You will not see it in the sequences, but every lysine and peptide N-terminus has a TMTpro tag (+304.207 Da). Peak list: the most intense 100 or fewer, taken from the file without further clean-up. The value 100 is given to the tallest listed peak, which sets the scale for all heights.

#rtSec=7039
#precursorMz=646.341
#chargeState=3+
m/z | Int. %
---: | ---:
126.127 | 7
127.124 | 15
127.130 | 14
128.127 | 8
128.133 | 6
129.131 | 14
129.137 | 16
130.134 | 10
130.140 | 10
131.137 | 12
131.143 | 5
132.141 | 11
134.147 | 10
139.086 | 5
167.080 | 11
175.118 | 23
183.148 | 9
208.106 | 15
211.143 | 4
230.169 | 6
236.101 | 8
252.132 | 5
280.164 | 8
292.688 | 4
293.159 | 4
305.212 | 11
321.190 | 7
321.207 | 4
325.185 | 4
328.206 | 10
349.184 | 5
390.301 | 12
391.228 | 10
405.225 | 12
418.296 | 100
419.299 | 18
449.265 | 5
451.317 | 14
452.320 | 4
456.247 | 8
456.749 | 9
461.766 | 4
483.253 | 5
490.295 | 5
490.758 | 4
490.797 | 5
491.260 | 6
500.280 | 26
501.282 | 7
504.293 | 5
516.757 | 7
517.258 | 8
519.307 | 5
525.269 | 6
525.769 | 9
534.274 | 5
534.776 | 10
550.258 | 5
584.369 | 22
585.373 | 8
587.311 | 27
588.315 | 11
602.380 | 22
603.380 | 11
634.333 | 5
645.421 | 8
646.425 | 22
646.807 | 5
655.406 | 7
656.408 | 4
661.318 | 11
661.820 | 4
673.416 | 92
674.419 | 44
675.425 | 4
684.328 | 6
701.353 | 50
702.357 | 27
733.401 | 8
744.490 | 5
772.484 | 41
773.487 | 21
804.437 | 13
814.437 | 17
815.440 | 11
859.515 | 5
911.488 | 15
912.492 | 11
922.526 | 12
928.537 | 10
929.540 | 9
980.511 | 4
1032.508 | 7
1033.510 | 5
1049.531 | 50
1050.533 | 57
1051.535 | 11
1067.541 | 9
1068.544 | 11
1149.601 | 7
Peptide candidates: {"IPSAVSS(+79.97)PLNSPLDR": 0.99}
Modified residues: phosphorylation on S7; Calculated mass: 1935.9991 Da; Share of listed intensity explained: 68%; Bonds covered: 11 of 14; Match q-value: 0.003
Ions assigned: y1 (175.118); y4 (500.280); y5 (587.311); y6 (701.353); y7 (814.437); y8 (911.488); y8++ (456.247); b1 (418.296); b3 (602.380); b4 (673.416); b5 (772.484); b6 (859.515); y4-NH3 (483.253); y6-NH3 (684.328); y9-H3PO4 (980.511); y9-H3PO4++ (490.758); y10-H3PO4 (1067.541); y10-H3PO4++ (534.274); b3-H2O (584.369); b4-H2O (655.406); b7-H3PO4 (928.537); a1 (390.301); a4 (645.421); a5 (744.490); internal PL-CO (183.148); internal PL (211.143); internal PLN (325.185); tag ion (305.212); reporter ion (126.127); reporter ion (127.124); reporter ion (127.130); reporter ion (128.127); reporter ion (128.133); reporter ion (129.131); reporter ion (129.137); reporter ion (130.134); reporter ion (130.140); reporter ion (131.137); reporter ion (131.143); reporter ion (132.141); reporter ion (134.147); b1 13C (419.299); y8++ 13C (456.749); y4 13C (501.282); b3-H2O 13C (585.373); y5 13C (588.315); b3 13C (603.380); b4-H2O 13C (656.408); b4 13C (674.419); b4 13C2 (675.425); y6 13C (702.357); b5 13C (773.487); y7 13C (815.440); y8 13C (912.492); b7-H3PO4 13C (929.540); y10-H3PO4 13C (1068.544)

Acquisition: Sample details: fraction: 7. The proteins were cleaved with trypsin. Ion dissociation was performed by HCD.